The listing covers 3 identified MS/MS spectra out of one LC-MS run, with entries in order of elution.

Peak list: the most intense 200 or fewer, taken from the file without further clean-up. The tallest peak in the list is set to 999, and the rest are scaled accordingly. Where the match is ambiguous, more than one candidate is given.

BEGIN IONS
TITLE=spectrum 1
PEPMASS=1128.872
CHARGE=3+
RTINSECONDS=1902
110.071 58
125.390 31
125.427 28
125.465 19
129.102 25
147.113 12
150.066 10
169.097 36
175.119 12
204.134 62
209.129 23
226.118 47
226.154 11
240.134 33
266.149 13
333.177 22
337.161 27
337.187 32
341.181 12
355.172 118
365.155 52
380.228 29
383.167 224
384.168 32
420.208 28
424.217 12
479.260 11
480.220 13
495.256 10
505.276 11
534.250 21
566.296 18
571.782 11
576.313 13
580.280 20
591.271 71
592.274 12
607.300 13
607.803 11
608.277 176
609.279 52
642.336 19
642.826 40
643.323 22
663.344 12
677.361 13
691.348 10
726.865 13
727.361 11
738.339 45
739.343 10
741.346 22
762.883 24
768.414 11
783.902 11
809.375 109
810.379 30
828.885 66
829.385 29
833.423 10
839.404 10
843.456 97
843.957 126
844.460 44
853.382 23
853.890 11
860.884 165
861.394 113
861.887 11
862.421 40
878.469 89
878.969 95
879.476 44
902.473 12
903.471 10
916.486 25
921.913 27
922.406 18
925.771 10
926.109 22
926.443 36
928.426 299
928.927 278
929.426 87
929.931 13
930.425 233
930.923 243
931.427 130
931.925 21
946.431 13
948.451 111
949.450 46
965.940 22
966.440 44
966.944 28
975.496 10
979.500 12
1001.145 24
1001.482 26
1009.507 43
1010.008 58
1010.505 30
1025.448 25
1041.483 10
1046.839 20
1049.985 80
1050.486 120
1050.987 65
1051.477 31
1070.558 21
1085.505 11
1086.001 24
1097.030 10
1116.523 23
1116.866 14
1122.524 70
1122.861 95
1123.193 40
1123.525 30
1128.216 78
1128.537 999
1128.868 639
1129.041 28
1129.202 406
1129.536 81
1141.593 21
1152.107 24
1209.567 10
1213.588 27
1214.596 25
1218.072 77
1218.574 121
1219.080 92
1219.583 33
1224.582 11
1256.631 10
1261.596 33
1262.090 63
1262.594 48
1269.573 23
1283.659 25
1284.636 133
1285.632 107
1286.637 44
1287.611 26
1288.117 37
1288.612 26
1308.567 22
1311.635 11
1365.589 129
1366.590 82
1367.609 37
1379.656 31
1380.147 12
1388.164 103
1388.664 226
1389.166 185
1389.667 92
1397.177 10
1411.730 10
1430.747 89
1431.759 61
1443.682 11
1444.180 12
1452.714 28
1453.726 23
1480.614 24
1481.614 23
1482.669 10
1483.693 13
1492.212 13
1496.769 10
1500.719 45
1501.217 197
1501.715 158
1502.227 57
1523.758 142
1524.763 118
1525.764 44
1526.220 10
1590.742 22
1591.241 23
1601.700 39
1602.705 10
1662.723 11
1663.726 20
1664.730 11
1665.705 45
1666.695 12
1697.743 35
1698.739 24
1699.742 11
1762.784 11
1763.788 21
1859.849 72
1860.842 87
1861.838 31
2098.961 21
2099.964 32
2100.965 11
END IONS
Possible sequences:
1. GSTHPQPGVSPPAAPAAPGPKDGPGETDAFGNSEGK selected as M+2 | 99%
Modified residues: none; Monoisotopic mass: 3381.5862 Da; From protein: Glutaminase kidney isoform, mitochondrial (GLS, O94925); Stretches of unproven order: G1-H4, P7-V9, P20-K21, P24-E26, T27-D28
Interpreted peaks:
m/z 930.92: y19²⁺+i
m/z 930.43: y19²⁺
m/z 1388.66: y30²⁺+i
m/z 383.17: b4
m/z 1501.22: y32²⁺+i
m/z 1389.17: y30²⁺+2i
m/z 608.28: b6
m/z 1501.72: y32²⁺+2i
m/z 1523.76: b17
m/z 1284.64: b14
m/z 931.43: y19²⁺+2i
m/z 1365.59: y14
m/z 1218.57: y26²⁺+i
m/z 1050.49: y22²⁺+i
m/z 355.17: a4
m/z 1524.76: b17+i
m/z 948.45: b10
m/z 809.38: y8
m/z 1285.63: b14+i
m/z 1388.16: y30²⁺
m/z 1122.86: precursor-NH3³⁺+i
m/z 1219.08: y26²⁺+2i
m/z 1389.67: y30²⁺+3i
m/z 1860.84: y19+i
m/z 1366.59: y14+i
m/z 1049.99: y22²⁺
m/z 1218.07: y26²⁺
m/z 1859.85: y19
m/z 591.27: y6
m/z 1122.52: precursor-NH3³⁺
m/z 1050.99: y22²⁺+2i
m/z 1262.09: y27²⁺+i
m/z 204.13: y2
m/z 110.07: immonium H
m/z 1010.01: b22²⁺+i
m/z 1502.23: y32²⁺+3i
m/z 365.16: b4-H2O
m/z 609.28: b6+i
m/z 1262.59: y27²⁺+2i
m/z 226.12: int. PQ
m/z 949.45: b10+i
m/z 738.34: y7
m/z 1500.72: y32²⁺
m/z 1525.76: b17+2i
m/z 1286.64: b14+2i
m/z 966.44: y20²⁺+i
m/z 1009.51: b22²⁺
m/z 1123.19: precursor-NH3³⁺+2i
m/z 1288.12: b28²⁺+i
m/z 169.10: int. PA
m/z 240.13: int. PAA
m/z 1219.58: y26²⁺+3i
m/z 1261.60: y27²⁺
m/z 337.19: int. PPAA
m/z 2099.96: y22+i
m/z 384.17: b4+i
m/z 1379.66: y30-NH3²⁺
m/z 1861.84: y19+2i
m/z 1123.53: precursor-NH3³⁺+3i
m/z 810.38: y8+i
m/z 1010.51: b22²⁺+2i
m/z 380.23: int. PGPK
m/z 420.21: y4
m/z 1452.71: b16
m/z 966.94: y20²⁺+2i
m/z 921.91: y19-NH3²⁺
m/z 1213.59: b13
m/z 1288.61: b28²⁺+2i
m/z 1287.61: b28²⁺
m/z 1025.45: y10
m/z 129.10: y1-H2O
m/z 1214.60: b13+i
m/z 1480.61: y15
m/z 1086.00: y23²⁺+i
m/z 853.38: y17²⁺
m/z 1481.61: y15+i
m/z 1453.73: b16+i
m/z 333.18: y3
m/z 1308.57: y13
m/z 965.94: y20²⁺
m/z 931.93: y19²⁺+3i
m/z 534.25: y5
m/z 2098.96: y22
m/z 1763.79: y18+i
m/z 580.28: a6
m/z 566.30: int. PQPGVS
m/z 480.22: b5
m/z 726.87: b16²⁺
m/z 607.30: b13²⁺
m/z 1492.21: y32-NH3²⁺
m/z 266.15: int. PPA
m/z 147.11: y1
m/z 1380.15: y30-NH3²⁺+i
m/z 592.27: y6+i
m/z 1444.18: y31-NH3²⁺+i
m/z 341.18: int. PKD
m/z 505.28: int. PPAAPA
m/z 571.78: b12²⁺
m/z 226.15: int. PK
m/z 479.26: int. PQPGV
m/z 607.80: b13²⁺+i
m/z 2100.97: y22+2i
m/z 727.36: b16²⁺+i
m/z 853.89: y17²⁺+i
m/z 1443.68: y31-NH3²⁺
m/z 1085.51: y23²⁺
m/z 1762.78: y18
m/z 739.34: y7+i
m/z 1256.63: a14
m/z 1209.57: y26-NH3²⁺
m/z 495.26: int. PGPKD
m/z 691.35: b15²⁺

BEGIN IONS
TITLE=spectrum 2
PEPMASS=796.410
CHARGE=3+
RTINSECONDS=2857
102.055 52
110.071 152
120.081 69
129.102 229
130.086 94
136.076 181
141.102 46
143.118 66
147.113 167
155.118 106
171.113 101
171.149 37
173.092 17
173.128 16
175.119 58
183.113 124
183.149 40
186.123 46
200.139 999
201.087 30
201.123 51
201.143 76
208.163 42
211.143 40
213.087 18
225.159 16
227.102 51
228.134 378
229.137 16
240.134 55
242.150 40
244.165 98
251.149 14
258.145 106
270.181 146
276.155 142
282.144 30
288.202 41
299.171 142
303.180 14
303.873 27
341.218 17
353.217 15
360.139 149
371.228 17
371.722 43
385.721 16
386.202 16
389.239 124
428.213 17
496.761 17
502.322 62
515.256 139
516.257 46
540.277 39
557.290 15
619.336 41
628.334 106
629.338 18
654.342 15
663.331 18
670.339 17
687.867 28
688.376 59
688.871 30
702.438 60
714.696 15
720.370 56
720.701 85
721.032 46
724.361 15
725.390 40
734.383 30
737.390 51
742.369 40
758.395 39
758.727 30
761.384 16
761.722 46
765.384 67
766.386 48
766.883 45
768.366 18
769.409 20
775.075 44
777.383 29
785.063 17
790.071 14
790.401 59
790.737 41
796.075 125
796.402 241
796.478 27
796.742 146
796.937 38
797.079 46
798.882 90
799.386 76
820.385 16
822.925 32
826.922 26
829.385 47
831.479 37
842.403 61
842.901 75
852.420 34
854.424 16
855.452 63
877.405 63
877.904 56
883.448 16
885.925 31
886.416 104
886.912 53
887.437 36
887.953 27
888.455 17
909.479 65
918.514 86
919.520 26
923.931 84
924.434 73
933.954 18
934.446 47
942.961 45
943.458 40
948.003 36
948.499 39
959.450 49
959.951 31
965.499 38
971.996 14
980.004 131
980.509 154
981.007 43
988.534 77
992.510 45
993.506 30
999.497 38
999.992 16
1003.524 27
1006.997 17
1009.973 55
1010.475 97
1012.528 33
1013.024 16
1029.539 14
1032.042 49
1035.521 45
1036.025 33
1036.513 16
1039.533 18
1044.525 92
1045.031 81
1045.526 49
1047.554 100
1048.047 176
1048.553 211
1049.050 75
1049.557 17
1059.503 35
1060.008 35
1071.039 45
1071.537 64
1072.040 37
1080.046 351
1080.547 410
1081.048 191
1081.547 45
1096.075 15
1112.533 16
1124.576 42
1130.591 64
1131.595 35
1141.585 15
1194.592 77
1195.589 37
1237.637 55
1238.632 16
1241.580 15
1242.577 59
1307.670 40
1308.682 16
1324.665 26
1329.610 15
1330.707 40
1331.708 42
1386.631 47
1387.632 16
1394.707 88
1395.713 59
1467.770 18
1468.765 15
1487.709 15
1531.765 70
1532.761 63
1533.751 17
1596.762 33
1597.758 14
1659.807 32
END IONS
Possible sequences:
1. NIAEGKEIHSLM[Oxidation]ESESLLLEK selected as M+1 | 99%
Modified residues: oxidation on M12; Monoisotopic mass: 2385.2097 Da; From protein: Cardiomyopathy-associated protein 5 (CMYA5, Q8N3K9); Stretches of unproven order: N1-I2, G5-E7
Interpreted peaks:
m/z 200.14: a2
m/z 1080.55: y19²⁺+i
m/z 228.13: b2
m/z 1080.05: y19²⁺
m/z 129.10: y1-H2O
m/z 1048.55: y19-CH4SO²⁺+i
m/z 1081.05: y19²⁺+2i
m/z 1048.05: y19-CH4SO²⁺
m/z 147.11: y1
m/z 980.51: y17²⁺+i
m/z 110.07: immonium H
m/z 299.17: b3
m/z 276.16: y2
m/z 980.00: y17²⁺
m/z 796.08: precursor³⁺
m/z 183.11: int. SL-H2O
m/z 389.24: y3
m/z 258.15: y2-H2O
m/z 886.42: b16²⁺
m/z 1047.55: y9
m/z 130.09: y1-NH3
m/z 1044.53: y18²⁺
m/z 1394.71: y12
m/z 918.51: y8
m/z 720.70: y19³⁺+i
m/z 1045.03: y18²⁺+i
m/z 1194.59: y10
m/z 201.14: a2+i
m/z 1049.05: y19-CH4SO²⁺+2i
m/z 842.90: b15²⁺
m/z 1531.77: y13
m/z 1130.59: y10-CH4SO
m/z 1071.54: y19-NH3²⁺
m/z 855.45: b8
m/z 1532.76: y13+i
m/z 877.41: b16-H2O²⁺
m/z 502.32: y4
m/z 702.44: y6
m/z 1395.71: y12+i
m/z 790.40: precursor-NH3³⁺
m/z 720.37: y19³⁺
m/z 877.90: b16-H2O²⁺+i
m/z 886.91: b16²⁺+i
m/z 102.06: immonium E
m/z 201.12: int. SL
m/z 1045.53: y18²⁺+2i
m/z 934.45: b17-NH3²⁺
m/z 186.12: int. GK
m/z 721.03: y19³⁺+2i
m/z 1035.52: y18-H2O²⁺
m/z 1071.04: y19-H2O²⁺
m/z 942.96: b17²⁺
m/z 1081.55: y19²⁺+3i
m/z 992.51: b9
m/z 981.01: y17²⁺+2i
m/z 1331.71: y12-CH4SO+i
m/z 790.74: precursor-NH3³⁺+i
m/z 742.37: b7
m/z 943.46: b17²⁺+i
m/z 1307.67: y11
m/z 1330.71: y12-CH4SO
m/z 948.50: y17-CH4SO²⁺+i
m/z 540.28: b10²⁺
m/z 999.50: b18²⁺
m/z 831.48: y7
m/z 1195.59: y10+i
m/z 1072.04: y19-NH3²⁺+i
m/z 948.00: y17-CH4SO²⁺
m/z 1131.60: y10-CH4SO+i
m/z 1012.53: y18-CH4SO²⁺
m/z 1036.03: y18-H2O²⁺+i
m/z 822.93: y14²⁺
m/z 993.51: b9+i
m/z 201.09: int. AE
m/z 282.14: b3-NH3
m/z 919.52: y8+i
m/z 933.95: b17-H2O²⁺
m/z 1467.77: y13-CH4SO
m/z 428.21: b4
m/z 173.09: int. AE-CO
m/z 1049.56: y19-CH4SO²⁺+3i
m/z 371.23: y3-H2O
m/z 670.34: b12²⁺
m/z 496.76: b9²⁺
m/z 1533.75: y13+2i
m/z 1013.02: y18-CH4SO²⁺+i
m/z 386.20: int. AEGK
m/z 173.13: int. SL-CO
m/z 229.14: b2+i
m/z 1308.68: y11+i
m/z 999.99: b18²⁺+i
m/z 654.34: y11²⁺
m/z 1468.77: y13-CH4SO+i
m/z 724.36: b7-H2O
m/z 1029.54: y9-H2O
m/z 790.07: precursor-H2O³⁺
m/z 251.15: int. IH

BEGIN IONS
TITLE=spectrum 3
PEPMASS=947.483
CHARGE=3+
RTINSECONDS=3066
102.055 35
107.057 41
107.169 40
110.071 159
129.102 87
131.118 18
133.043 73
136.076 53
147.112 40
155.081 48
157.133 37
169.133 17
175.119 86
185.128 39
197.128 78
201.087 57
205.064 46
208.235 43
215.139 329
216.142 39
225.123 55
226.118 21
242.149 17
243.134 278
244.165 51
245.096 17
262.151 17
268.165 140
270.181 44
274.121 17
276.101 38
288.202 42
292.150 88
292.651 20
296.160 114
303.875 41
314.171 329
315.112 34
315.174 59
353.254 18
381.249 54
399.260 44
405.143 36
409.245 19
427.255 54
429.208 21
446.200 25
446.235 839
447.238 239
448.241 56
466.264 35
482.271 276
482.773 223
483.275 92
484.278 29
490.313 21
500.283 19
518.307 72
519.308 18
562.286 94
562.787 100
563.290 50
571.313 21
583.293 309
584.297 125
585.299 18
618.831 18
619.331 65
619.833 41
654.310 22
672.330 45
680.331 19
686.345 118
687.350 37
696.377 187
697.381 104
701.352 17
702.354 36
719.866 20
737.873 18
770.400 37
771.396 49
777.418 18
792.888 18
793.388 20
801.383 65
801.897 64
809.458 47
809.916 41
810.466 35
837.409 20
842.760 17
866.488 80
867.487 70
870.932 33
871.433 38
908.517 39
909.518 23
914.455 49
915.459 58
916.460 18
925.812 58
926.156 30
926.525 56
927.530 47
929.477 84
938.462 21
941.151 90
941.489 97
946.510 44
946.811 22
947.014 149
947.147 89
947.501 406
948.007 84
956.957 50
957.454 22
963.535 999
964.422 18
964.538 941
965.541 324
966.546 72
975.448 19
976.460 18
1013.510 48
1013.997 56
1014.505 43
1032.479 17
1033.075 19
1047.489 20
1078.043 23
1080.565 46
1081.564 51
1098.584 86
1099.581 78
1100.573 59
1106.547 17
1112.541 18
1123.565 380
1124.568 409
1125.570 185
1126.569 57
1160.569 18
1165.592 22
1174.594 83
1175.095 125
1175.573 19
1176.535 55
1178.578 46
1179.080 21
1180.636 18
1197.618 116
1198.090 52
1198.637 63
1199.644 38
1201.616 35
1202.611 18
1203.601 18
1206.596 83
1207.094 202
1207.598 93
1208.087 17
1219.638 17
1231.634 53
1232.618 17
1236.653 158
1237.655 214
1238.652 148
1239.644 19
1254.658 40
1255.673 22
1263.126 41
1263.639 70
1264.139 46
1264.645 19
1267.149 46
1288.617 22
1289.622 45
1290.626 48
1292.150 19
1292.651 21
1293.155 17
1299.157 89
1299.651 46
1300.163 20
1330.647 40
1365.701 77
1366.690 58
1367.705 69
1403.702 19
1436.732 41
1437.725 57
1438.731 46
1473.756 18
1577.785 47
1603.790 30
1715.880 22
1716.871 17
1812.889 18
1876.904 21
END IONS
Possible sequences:
1. ELALGSNKLGDVGM[Oxidation]AELC[Carbamidomethyl]PGLLHPSSR selected as M+3 | 99%
Modified residues: oxidation on M14 and carbamidomethylation on C18; Monoisotopic mass: 2836.4211 Da; From protein: Ribonuclease inhibitor (RNH1, P13489); Stretches of unproven order: E1-L2, G5-S6, N7-L9, G10-D11, V12-G13, P24-S25
Interpreted peaks:
m/z 963.54: y9
m/z 964.54: y9+i
m/z 446.24: y4
m/z 1124.57: y10+i
m/z 1123.57: y10
m/z 314.17: b3
m/z 215.14: a2
m/z 965.54: y9+2i
m/z 583.29: y5
m/z 243.13: b2
m/z 482.27: y9²⁺
m/z 447.24: y4+i
m/z 482.77: y9²⁺+i
m/z 1237.66: y11+i
m/z 696.38: y6
m/z 1125.57: y10+2i
m/z 110.07: immonium H
m/z 1236.65: y11
m/z 1238.65: y11+2i
m/z 268.17: int. PGL
m/z 584.30: y5+i
m/z 296.16: b3-H2O
m/z 697.38: y6+i
m/z 562.79: y10²⁺+i
m/z 562.29: y10²⁺
m/z 483.28: y9²⁺+2i
m/z 292.15: y5²⁺
m/z 1098.58: b11
m/z 175.12: y1
m/z 866.49: y8
m/z 1099.58: b11+i
m/z 1365.70: y12
m/z 133.04: immonium C(cam)
m/z 966.55: y9+3i
m/z 518.31: int. PGLLH
m/z 867.49: y8+i
m/z 619.33: y11²⁺+i
m/z 315.17: b3+i
m/z 1126.57: y10+3i
m/z 1437.73: y13+i
m/z 201.09: int. AE
m/z 448.24: y4+2i
m/z 926.53: b9
m/z 225.12: b2-H2O
m/z 381.25: int. PGLL
m/z 427.26: b4
m/z 1081.56: b11-H2O+i
m/z 563.29: y10²⁺+2i
m/z 155.08: int. PG
m/z 927.53: b9+i
m/z 809.46: y7
m/z 1438.73: y13+2i
m/z 1080.57: b11-H2O
m/z 205.06: int. GM[Oxidation]
m/z 399.26: a4
m/z 619.83: y11²⁺+2i
m/z 1436.73: y13
m/z 1254.66: b13
m/z 216.14: a2+i
m/z 908.52: b9-H2O
m/z 185.13: int. LA
m/z 276.10: int. GM[Oxidation]A
m/z 157.13: int. LA-CO
m/z 405.14: int. GM[Oxidation]AE
m/z 810.47: y7+i
m/z 102.06: a1
m/z 466.26: b5-H2O
m/z 315.11: int. C[Carbamidomethyl]PG
m/z 909.52: b9-H2O+i
m/z 429.21: y4-NH3
m/z 571.31: b6
m/z 793.39: b16-NH3²⁺+i
m/z 292.65: y5²⁺+i
m/z 409.25: b4-H2O
m/z 792.89: b16-NH3²⁺
m/z 519.31: int. PGLLH+i
m/z 618.83: y11²⁺
m/z 585.30: y5+2i
m/z 1106.55: y10-NH3
m/z 274.12: int. LC[Carbamidomethyl]
m/z 701.35: b14²⁺
m/z 242.15: int. ALG
m/z 262.15: y2

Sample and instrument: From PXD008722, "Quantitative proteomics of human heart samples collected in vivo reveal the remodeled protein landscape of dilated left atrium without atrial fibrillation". Species sampled: Homo sapiens. Sample conditions: material: right atrium biopsy; clinical group: mitral valve regurgitation; fraction: 12. Proteins were subjected to digestion with trypsin. MS instrument: Q Exactive | fragmentation: HCD.